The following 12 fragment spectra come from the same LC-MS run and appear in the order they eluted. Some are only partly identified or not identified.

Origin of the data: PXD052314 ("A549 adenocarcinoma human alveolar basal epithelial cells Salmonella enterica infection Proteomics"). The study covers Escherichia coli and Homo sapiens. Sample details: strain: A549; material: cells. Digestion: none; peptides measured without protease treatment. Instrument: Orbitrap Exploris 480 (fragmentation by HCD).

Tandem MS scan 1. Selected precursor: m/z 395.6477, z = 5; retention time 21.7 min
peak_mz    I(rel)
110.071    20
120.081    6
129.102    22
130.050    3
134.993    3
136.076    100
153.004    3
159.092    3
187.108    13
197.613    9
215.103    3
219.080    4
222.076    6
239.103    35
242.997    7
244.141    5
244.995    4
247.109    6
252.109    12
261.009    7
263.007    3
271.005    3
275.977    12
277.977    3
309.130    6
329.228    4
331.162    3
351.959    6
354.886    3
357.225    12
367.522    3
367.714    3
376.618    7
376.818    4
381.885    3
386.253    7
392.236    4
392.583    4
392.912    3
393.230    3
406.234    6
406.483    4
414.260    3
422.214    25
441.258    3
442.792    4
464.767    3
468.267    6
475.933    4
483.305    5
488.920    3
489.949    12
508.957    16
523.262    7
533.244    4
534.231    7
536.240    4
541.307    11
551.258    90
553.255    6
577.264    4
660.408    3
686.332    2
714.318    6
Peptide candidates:
  SRGIIKSKGYILQAKRR | 90%
PTMs: none
Elemental formula: C87H156N30O22
Intensity explained: 21%
Organism: Homo sapiens
Stretches of unproven order: S1-R2, G3-I5, S7-Y10, L12-R17
Interpreted peaks: y6++ at 386.253, y7++ at 442.792, y11++ at 660.408, y12+++ at 483.305, b2 at 244.141, p-NH3^5 at 392.236, immonium Y at 136.076

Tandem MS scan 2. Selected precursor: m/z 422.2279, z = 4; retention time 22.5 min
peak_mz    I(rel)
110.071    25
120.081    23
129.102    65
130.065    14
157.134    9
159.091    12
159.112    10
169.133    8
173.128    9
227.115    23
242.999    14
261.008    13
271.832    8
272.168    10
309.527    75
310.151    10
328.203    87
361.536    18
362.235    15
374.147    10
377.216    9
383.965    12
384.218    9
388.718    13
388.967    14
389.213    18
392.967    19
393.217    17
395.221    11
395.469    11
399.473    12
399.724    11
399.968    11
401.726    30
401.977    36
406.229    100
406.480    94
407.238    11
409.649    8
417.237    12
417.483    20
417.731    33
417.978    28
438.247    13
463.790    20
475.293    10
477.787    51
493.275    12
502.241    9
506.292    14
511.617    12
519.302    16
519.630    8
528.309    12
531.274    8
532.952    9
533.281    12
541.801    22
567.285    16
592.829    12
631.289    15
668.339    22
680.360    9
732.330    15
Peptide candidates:
  RRKVDWLTEKM(ox)HA | 99%
PTMs: oxidation on M11
Elemental formula: C73H120N24O20S
Intensity explained: 47%
Stretches of unproven order: R1-D5, W6-L7
Interpreted peaks: y2 at 227.115, y3 at 374.147, y4 at 502.241, y5 at 631.289, y6 at 732.330, b5++ at 328.203, b7++ at 477.787, b8++ at 528.309, b9++ at 592.829, b10+++ at 438.247, b12+++ at 532.952, y3-CH4SO at 310.151, y5-CH4SO at 567.285, y6-CH4SO at 668.339, b8-H2O++ at 519.302, p-CH4SO++++ at 406.229, p-H2O++++ at 417.731, p-NH3++++ at 417.978, immonium H at 110.071, immonium W at 159.091, p-CH4SO++++ 13C at 406.480

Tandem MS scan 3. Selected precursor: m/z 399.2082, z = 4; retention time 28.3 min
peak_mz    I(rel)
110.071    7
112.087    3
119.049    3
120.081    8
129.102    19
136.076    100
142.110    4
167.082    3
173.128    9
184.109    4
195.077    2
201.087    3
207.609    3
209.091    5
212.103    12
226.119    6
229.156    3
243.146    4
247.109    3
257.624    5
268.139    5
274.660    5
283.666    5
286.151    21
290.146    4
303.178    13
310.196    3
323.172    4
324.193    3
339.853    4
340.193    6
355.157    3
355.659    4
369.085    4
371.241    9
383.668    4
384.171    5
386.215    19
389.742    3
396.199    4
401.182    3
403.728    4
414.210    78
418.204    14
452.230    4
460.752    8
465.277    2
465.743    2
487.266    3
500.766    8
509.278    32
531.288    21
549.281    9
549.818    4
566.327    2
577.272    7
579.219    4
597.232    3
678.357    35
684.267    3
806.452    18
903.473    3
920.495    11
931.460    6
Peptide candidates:
  REQYPNKFIQRD | 99%
PTMs: none
Elemental formula: C70H108N22O21
Intensity explained: 72%
Organism: Homo sapiens
Stretches of unproven order: R1-E2, R11-D12
Interpreted peaks: y2 at 290.146, y3 at 418.204, y4 at 531.288, y5 at 678.357, y6 at 806.452, y6++ at 403.728, y7 at 920.495, y7++ at 460.752, y8++ at 509.278, y8+++ at 339.853, b2 at 286.151, b3 at 414.210, b3++ at 207.609, b4 at 577.272, y3-NH3 at 401.182, y7-NH3 at 903.473, y8-NH3++ at 500.766, b2-H2O at 268.139, b3-H2O at 396.199, a3 at 386.215, a4 at 549.281, int PN-CO at 184.109, int PN at 212.103, int NK at 243.146, int PNKF at 487.266, immonium R-NH3 at 112.087, immonium F at 120.081, immonium Y at 136.076

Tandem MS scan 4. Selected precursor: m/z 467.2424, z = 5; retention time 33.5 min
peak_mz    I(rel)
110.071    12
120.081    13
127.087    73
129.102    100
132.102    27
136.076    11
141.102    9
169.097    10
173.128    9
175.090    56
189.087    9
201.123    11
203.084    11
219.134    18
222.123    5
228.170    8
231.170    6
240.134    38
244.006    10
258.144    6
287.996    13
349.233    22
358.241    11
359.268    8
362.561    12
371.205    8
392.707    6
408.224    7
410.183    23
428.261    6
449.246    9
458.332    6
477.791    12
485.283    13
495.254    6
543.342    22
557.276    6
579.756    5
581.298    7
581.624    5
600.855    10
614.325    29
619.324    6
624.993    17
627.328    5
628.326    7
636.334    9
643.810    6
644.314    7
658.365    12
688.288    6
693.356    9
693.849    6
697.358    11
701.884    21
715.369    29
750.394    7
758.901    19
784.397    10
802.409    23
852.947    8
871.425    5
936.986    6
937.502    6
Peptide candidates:
  AMEKPASTNSDDVRDEKVKVL | 99%
PTMs: none
Elemental formula: C97H166N28O36S
Intensity explained: 34%
Organism: Homo sapiens
Stretches of unproven order: A1-M2, E3-K4, S7-T8, V13-D15, E16-K17
Interpreted peaks: y1 at 132.102, y2 at 231.170, y3 at 359.268, y4 at 458.332, y6++ at 358.241, y9++ at 543.342, y9+++ at 362.561, y10++ at 600.855, y11++ at 658.365, y12++ at 701.884, y13++ at 758.901, y15++ at 852.947, y17++ at 936.986, y17+++ at 624.993, b2 at 203.084, b5 at 557.276, y6-H2O++ at 349.233, y8-NH3++ at 485.283, y12-NH3++ at 693.356, y13-NH3++ at 750.394, a2 at 175.090, int DVR at 371.205

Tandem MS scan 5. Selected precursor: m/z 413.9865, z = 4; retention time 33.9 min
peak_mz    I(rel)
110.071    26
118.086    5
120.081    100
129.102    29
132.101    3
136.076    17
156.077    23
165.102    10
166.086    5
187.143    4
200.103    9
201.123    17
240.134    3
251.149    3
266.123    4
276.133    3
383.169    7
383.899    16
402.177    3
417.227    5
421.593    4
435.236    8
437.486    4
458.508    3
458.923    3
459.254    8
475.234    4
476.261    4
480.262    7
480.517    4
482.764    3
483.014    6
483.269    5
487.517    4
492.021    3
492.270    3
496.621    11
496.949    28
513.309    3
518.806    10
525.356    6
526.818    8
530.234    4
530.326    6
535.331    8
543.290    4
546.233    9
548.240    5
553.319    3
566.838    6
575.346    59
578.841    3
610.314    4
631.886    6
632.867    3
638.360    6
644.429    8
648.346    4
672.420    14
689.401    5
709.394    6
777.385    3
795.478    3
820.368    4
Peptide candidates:
  FQDLPTRHKIREL | 99%
PTMs: none
Elemental formula: C74H121N23O20
Intensity explained: 41%
Organism: Homo sapiens
Stretches of unproven order: F1-Q2, T6-R7, H8-K9, I10-E12
Interpreted peaks: y1 at 132.101, y4 at 530.326, y6 at 795.478, y8++ at 526.818, y9++ at 575.346, y9+++ at 383.899, y10++ at 631.886, y10+++ at 421.593, y11++ at 689.401, b2 at 276.133, y4-NH3 at 513.309, y9-NH3++ at 566.838, int PTRH at 492.270, immonium H at 110.071, immonium F at 120.081

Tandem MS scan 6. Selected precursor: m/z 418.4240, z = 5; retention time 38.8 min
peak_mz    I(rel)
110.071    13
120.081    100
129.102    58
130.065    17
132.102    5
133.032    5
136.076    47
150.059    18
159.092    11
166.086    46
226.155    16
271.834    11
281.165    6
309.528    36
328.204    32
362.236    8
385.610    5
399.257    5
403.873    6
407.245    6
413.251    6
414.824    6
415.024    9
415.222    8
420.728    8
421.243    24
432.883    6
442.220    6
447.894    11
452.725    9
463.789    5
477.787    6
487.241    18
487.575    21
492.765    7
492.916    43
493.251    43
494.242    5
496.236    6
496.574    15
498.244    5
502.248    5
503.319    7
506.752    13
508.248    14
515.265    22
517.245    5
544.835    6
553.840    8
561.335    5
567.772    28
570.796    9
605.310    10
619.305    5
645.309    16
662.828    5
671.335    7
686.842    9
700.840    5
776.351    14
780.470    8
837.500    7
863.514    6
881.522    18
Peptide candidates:
  RRKVDWLTEKMHARDF | 99%
PTMs: none
Elemental formula: C92H146N30O24S
Intensity explained: 37%
Stretches of unproven order: R1-D5, A13-D15
Interpreted peaks: y1 at 166.086, y4 at 508.248, y5 at 645.309, y6 at 776.351, y7++ at 452.725, y8++ at 517.245, y9++ at 567.772, b5++ at 328.204, b6++ at 421.243, b6+++ at 281.165, b7++ at 477.787, p-H2O^5 at 414.824, immonium H at 110.071, immonium F at 120.081, immonium W at 159.092, p-H2O^5 13C at 415.024, p-H2O^5 13C2 at 415.222

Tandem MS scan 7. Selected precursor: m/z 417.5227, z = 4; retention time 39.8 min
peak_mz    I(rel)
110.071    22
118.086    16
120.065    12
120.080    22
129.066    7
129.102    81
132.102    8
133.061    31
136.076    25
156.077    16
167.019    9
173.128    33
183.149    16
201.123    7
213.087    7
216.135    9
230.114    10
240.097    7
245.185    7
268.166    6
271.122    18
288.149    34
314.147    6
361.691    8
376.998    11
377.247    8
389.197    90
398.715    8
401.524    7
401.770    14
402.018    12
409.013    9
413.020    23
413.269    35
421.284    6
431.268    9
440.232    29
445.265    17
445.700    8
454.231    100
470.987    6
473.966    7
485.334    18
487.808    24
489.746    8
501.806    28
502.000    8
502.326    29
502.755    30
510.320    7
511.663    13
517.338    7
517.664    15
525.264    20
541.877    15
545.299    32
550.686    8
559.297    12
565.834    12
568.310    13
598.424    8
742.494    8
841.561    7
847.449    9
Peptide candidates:
  QQSKILKVIRKNLV | 45%
  QQSKILKVIRKNIV | 45%
Interpreted peaks (first sequence): y1 at 118.086, y6 at 742.494, y7 at 841.561, y7++ at 421.284, y8++ at 485.334, y9++ at 541.877, y10++ at 598.424, y12+++ at 470.987, b13+++ at 517.338, b2-NH3 at 240.097, b5-NH3 at 568.310, p-H2O++++ at 413.020, p-NH3++++ at 413.269

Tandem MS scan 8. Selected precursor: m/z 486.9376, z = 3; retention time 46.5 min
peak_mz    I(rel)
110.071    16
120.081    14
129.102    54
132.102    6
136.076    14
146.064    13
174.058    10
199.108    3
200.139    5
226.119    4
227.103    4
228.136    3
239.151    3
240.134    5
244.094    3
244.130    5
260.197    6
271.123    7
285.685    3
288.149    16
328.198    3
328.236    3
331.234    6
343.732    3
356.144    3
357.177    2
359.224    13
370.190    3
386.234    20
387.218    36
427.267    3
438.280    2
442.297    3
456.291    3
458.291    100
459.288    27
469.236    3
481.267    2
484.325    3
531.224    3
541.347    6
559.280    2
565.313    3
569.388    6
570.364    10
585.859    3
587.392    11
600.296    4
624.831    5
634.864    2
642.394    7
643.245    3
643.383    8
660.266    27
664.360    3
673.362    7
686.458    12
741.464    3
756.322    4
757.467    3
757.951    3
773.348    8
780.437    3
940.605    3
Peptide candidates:
  (ac)-MDKNELVQKAKL | 99%
PTMs: acetylation on the N-terminus
Elemental formula: C63H111N17O20S
Intensity explained: 27%
Organism: Homo sapiens
Stretches of unproven order: K3-N4, Q8-K9
Interpreted peaks: y1 at 132.102, y2 at 260.197, y3 at 331.234, y5 at 587.392, y6 at 686.458, y6++ at 343.732, y10++ at 585.859, y11++ at 643.383, b1 at 174.058, b4 at 531.224, b5 at 660.266, b6 at 773.348, b11++ at 664.360, y4-NH3 at 442.297, y5-NH3 at 570.364, y5-NH3++ at 285.685, y11-NH3++ at 634.864, b5-NH3 at 643.245, b6-NH3 at 756.322, a1 at 146.064, p-NH3+++ at 481.267, int QKA at 328.198, int KAK at 328.236, int NEL at 357.177, int VQKA at 427.267, int QKAK at 456.291

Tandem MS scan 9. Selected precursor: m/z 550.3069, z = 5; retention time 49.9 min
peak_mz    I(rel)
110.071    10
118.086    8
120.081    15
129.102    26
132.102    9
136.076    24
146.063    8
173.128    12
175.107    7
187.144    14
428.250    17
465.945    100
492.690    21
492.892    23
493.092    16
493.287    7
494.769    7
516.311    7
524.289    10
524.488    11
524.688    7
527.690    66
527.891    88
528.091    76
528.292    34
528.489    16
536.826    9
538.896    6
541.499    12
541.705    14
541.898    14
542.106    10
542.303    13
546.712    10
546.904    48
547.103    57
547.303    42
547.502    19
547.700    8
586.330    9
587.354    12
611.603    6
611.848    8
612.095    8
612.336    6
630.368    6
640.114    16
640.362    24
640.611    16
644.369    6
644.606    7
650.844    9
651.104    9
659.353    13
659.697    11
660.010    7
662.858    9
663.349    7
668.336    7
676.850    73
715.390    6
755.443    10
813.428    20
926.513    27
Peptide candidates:
  (ac)-MDMKRRIHLELRNRTPAAVREL | 90%
PTMs: acetylation on the N-terminus
Elemental formula: C116H203N41O32S2
Intensity explained: 39%
Organism: Homo sapiens
Stretches of unproven order: M1-D2, M3-L9, R12-T15, P16-A17, V19-E21
Interpreted peaks: y1 at 132.102, y4 at 516.311, y5 at 587.354, y7 at 755.443, y11+++ at 428.250, y12+++ at 465.945, y20^5 at 492.690, b9++ at 612.336, b10++ at 676.850, b10-NH3++ at 668.336, a1 at 146.063, p-NH3^5 at 546.904, immonium H at 110.071, y20^5 13C at 492.892, y20^5 13C2 at 493.092, p-NH3^5 13C at 547.103, p-NH3^5 13C2 at 547.303, p-NH3^5 13C3 at 547.502

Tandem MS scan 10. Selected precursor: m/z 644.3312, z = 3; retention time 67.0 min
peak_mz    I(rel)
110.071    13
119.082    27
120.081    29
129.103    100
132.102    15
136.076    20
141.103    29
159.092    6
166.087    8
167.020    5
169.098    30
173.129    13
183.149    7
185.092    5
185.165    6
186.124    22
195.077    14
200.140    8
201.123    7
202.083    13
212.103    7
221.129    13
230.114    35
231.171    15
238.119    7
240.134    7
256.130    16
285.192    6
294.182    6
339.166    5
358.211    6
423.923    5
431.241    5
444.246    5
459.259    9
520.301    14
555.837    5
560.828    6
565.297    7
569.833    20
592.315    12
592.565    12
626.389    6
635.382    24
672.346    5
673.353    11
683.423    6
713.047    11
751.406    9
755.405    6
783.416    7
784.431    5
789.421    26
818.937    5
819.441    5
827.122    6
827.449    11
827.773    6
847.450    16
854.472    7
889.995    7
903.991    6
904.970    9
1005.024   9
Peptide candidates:
  SNTTAIAEAWARLDHKF | 90%
PTMs: none
Elemental formula: C86H131N25O26
Intensity explained: 11%
Stretches of unproven order: S1-N2, T3-I6, A7-D14
Interpreted peaks: y1 at 166.087, y2 at 294.182, y3 at 431.241, y11++ at 672.346, b2 at 202.083, y13-H2O++ at 755.405, immonium H at 110.071, immonium F at 120.081, immonium W at 159.092

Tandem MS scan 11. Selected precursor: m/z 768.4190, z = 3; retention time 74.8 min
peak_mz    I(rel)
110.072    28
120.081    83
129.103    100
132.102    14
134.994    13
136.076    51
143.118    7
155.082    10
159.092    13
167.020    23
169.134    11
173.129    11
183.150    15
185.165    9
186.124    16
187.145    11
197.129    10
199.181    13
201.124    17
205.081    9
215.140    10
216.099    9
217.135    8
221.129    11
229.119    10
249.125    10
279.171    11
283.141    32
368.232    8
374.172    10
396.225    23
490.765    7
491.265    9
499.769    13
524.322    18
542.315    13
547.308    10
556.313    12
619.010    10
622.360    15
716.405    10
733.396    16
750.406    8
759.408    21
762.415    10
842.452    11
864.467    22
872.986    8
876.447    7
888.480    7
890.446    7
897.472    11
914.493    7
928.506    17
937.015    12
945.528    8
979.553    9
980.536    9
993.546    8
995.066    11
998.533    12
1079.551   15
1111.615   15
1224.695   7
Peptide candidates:
  PGQLKPFETLLSQNQGGKTFI | 99%
PTMs: none
Elemental formula: C105H167N27O31
Intensity explained: 50%
Organism: Homo sapiens
Stretches of unproven order: P1-G2, P6-T9, S12-Q13, N14-Q15, G16-T19
Interpreted peaks: y1 at 132.102, y2 at 279.171, y6 at 622.360, y8 at 864.467, y10 at 1079.551, b2 at 155.082, b3 at 283.141, b4 at 396.225, b5 at 524.322, b9 at 998.533, b9++ at 499.769, b10 at 1111.615, b10++ at 556.313, b11 at 1224.695, y7-NH3 at 733.396, y14-H2O++ at 759.408, b9-H2O++ at 490.765, b10-H2O++ at 547.308, a4 at 368.232, p-H2O+++ at 762.415, int LS-CO at 173.129, int GK at 186.124, int TL-CO at 187.145, int TL-H2O at 197.129, int LS at 201.124, int TL at 215.140, int SQ at 216.099, int TF-CO at 221.129, int TF at 249.125, int PFE at 374.172, immonium F at 120.081

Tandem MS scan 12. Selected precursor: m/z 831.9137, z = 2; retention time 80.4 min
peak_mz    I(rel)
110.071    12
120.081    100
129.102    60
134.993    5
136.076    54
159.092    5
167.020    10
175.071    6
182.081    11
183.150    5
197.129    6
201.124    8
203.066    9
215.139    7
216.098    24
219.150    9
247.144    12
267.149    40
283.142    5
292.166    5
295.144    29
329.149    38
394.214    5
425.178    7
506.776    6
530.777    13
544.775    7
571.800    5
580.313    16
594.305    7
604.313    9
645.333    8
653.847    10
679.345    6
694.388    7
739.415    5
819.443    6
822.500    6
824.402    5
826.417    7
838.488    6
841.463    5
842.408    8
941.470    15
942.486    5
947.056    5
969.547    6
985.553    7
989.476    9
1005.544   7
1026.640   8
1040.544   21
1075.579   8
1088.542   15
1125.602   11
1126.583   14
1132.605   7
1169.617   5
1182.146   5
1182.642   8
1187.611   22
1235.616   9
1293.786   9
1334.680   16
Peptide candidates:
  SDYKGKYVVFFFY | 99%
PTMs: none
Elemental formula: C85H111N15O20
Intensity explained: 40%
Organism: Homo sapiens
Stretches of unproven order: S1-D2, Y3-K4, G5-K6
Interpreted peaks: y1 at 182.081, y2 at 329.149, y9 at 1169.617, b2 at 203.066, b6 at 679.345, b7 at 842.408, b8 at 941.470, b9 at 1040.544, b10 at 1187.611, b10++ at 594.305, b11 at 1334.680, b7-H2O at 824.402, a2 at 175.071, int VFF at 394.214, immonium F at 120.081, immonium Y at 136.076